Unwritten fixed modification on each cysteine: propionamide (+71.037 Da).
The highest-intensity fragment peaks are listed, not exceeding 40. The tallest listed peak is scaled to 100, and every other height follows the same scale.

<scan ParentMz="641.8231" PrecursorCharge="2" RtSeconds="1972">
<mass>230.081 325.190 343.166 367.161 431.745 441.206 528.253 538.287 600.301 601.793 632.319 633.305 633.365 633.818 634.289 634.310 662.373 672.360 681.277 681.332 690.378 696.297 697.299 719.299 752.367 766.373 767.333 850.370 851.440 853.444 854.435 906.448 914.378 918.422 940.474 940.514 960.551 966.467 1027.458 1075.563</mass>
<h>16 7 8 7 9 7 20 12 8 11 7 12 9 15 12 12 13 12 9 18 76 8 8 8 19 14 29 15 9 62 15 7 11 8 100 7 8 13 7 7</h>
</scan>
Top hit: DNISYGTNSALK [90%]
Modified residues: none
Calculated monoisotopic mass: 1281.6201 Da
Precursor mass error: +9.0 ppm
Share of listed intensity explained: 45%
Bond coverage: 5 of 11
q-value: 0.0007
Protein: Protein FAM81A (FAM81A, Q8TBF8)
Protein positions: 108-119
Ions assigned:
230.081,b(2)
343.166,b(3)
633.305,p-NH3++
633.365,y(6)
672.360,y(7)-H2O
690.378,y(7)
853.444,y(8)
940.474,y(9)

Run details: The sample material stems from Homo sapiens. Sample conditions: material: cerebral cortex; clinical group: Alzheimer disease; extract: sarkosyl-insoluble fraction. Protease for the digest: trypsin. The instrument used was timsTOF Pro.